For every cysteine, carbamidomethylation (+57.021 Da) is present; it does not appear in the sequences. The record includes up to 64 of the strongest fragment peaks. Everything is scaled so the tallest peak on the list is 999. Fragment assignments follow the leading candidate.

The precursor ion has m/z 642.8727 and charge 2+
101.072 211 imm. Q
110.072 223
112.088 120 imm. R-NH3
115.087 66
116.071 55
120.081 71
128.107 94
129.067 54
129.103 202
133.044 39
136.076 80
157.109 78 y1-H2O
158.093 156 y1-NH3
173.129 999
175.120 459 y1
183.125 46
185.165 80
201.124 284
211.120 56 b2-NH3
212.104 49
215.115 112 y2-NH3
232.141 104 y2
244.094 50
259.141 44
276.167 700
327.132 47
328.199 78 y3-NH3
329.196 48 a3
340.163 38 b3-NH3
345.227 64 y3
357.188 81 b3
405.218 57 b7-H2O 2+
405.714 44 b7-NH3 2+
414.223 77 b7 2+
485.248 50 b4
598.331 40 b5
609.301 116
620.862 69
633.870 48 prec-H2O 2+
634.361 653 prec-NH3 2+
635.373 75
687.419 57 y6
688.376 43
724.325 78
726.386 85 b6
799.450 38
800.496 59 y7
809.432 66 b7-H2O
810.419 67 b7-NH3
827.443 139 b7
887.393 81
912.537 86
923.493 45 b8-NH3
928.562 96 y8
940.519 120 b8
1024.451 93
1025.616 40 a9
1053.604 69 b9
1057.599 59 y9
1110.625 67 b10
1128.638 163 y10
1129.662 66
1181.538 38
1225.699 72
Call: RAEQLQTIIGR - very high, 99%
Theoretical neutral mass: 1283.7310 Da
Precursor mass error: -0.1 ppm
Matched intensity: 48%
Bond coverage: 10 of 10
From protein: Threonine dehydratase (NCU02450, V5IKK2)
Organism: Neurospora crassa
Order taken from the database: none

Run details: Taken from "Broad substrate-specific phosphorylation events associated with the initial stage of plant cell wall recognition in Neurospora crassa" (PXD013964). Source species: Neurospora crassa. Sample details: strain: FGSC 2489; genotype: wild type; medium: Vogel's salts, pre-grown on 2% sucrose; treatment: D-xylose; dose: 2 mM; time: 2 minute. The peptides come from proteins digested with trypsin. Instrument of acquisition: Q Exactive.